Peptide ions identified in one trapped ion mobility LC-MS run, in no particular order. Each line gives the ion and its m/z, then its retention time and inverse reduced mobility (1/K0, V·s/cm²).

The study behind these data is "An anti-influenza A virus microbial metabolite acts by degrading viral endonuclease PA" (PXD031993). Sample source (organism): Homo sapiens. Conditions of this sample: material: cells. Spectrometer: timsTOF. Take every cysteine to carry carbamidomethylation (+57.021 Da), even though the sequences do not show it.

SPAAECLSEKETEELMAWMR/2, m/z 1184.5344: 75.1 min, 1/K0 1.287
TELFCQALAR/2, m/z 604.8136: 44.3 min, 1/K0 0.934
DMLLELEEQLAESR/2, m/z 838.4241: 84.3 min, 1/K0 1.107
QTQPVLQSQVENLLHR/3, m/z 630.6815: 56.1 min, 1/K0 0.908
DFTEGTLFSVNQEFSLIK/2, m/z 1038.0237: 85.4 min, 1/K0 1.184
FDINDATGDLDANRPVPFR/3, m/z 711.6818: 58.4 min, 1/K0 0.923
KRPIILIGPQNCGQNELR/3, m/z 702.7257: 33.3 min, 1/K0 0.889
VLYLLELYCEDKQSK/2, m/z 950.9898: 67.8 min, 1/K0 1.228
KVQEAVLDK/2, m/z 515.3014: 9.5 min, 1/K0 0.866
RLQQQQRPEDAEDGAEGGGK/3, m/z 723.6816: 7.1 min, 1/K0 0.928
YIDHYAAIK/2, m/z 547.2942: 17.8 min, 1/K0 0.874
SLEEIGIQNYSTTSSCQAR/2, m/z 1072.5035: 41.7 min, 1/K0 1.187
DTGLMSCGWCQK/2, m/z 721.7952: 39.0 min, 1/K0 0.983
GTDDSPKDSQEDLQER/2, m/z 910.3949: 8.8 min, 1/K0 1.088
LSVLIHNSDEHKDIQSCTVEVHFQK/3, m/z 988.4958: 35.4 min, 1/K0 1.158
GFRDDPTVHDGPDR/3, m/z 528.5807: 10.2 min, 1/K0 0.846
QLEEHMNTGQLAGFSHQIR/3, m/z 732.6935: 36.8 min, 1/K0 0.998
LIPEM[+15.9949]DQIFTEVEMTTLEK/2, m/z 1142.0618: 80.4 min, 1/K0 1.282
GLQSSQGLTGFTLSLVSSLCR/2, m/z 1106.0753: 86.8 min, 1/K0 1.254
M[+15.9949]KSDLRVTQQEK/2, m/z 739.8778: 20.9 min, 1/K0 1.045
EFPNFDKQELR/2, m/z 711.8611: 37.0 min, 1/K0 1.037
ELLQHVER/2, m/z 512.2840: 14.2 min, 1/K0 0.884
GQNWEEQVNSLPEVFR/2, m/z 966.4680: 70.0 min, 1/K0 1.166
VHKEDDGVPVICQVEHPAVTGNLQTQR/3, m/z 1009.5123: 38.4 min, 1/K0 1.058
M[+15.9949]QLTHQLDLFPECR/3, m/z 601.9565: 47.9 min, 1/K0 0.815
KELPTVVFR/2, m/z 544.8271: 33.6 min, 1/K0 0.886
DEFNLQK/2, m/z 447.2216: 23.1 min, 1/K0 0.783
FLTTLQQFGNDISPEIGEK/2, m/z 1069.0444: 71.9 min, 1/K0 1.225
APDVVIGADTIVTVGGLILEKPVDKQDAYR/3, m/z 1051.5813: 81.9 min, 1/K0 1.227
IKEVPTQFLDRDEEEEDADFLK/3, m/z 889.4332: 53.3 min, 1/K0 1.000
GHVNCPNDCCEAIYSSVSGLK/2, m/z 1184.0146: 40.6 min, 1/K0 1.252
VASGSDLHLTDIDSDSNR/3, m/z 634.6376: 31.6 min, 1/K0 0.875
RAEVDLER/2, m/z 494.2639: 9.9 min, 1/K0 0.855
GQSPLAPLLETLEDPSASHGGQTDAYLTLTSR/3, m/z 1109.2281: 83.7 min, 1/K0 1.112
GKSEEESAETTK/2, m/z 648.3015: 5.9 min, 1/K0 0.918
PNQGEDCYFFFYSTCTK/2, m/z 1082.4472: 65.4 min, 1/K0 1.204
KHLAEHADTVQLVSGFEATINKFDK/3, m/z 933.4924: 60.3 min, 1/K0 1.177
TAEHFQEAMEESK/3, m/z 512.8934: 15.6 min, 1/K0 0.800
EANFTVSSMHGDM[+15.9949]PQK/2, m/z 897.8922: 21.3 min, 1/K0 1.144
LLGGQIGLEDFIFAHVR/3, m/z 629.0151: 82.6 min, 1/K0 0.905
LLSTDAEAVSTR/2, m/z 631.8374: 24.7 min, 1/K0 0.948
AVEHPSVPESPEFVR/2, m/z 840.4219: 34.6 min, 1/K0 1.093
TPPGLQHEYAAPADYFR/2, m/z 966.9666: 44.9 min, 1/K0 1.168
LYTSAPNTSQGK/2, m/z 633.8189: 11.3 min, 1/K0 0.943
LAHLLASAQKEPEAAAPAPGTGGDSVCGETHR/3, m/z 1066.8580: 26.9 min, 1/K0 1.166
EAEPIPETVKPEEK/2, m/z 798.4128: 21.6 min, 1/K0 1.040
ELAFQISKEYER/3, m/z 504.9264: 39.5 min, 1/K0 0.822
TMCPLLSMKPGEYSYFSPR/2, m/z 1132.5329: 65.4 min, 1/K0 1.259
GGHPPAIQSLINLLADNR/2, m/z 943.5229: 80.3 min, 1/K0 1.174